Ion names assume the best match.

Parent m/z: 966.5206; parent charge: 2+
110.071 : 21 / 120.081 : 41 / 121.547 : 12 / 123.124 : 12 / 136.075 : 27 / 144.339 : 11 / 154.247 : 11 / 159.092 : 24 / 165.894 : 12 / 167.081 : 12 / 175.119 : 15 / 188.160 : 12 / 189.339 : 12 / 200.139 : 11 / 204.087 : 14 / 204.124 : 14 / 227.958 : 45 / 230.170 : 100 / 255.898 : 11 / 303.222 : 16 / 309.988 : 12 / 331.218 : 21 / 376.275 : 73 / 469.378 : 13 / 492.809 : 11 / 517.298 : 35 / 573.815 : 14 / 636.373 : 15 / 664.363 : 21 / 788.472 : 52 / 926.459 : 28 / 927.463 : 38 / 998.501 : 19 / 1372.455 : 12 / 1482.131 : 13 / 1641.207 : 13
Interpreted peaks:
230.170  cleaved tag
376.275  y1
788.472  y5
120.081  immonium F
517.298  b2
926.459  b5
159.092  immonium W
331.218  b1
664.363  b3
303.222  a1
636.373  a3
Sequence: (+229.16)-TWFFDAFPSIDK(+229.16) - 99%
Chemical formula: C89[13C]8H136N16[15N]2O23 | Monoisotopic mass: 1931.0235 Da | Error: +1.6 ppm | Intensity explained: 52% | Bonds covered: 6 of 11 | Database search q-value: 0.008 | Organism: Drosophila melanogaster | Residues whose order the peaks leave open: F4-D5, A6-F7, P8-D11

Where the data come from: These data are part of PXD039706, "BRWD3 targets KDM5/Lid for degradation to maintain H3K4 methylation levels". In terms of species, the sample is from Drosophila melanogaster. Sample details: material: embryos; time: 18-24 h after egg laying; extract: anti-HA immunoprecipitation; mixed conditions: BRWD3-HA IP and Oregon-R control IP, 3 replicates each. The protease here was trypsin. The instrument was Orbitrap Fusion, and the fragmentation method was HCD.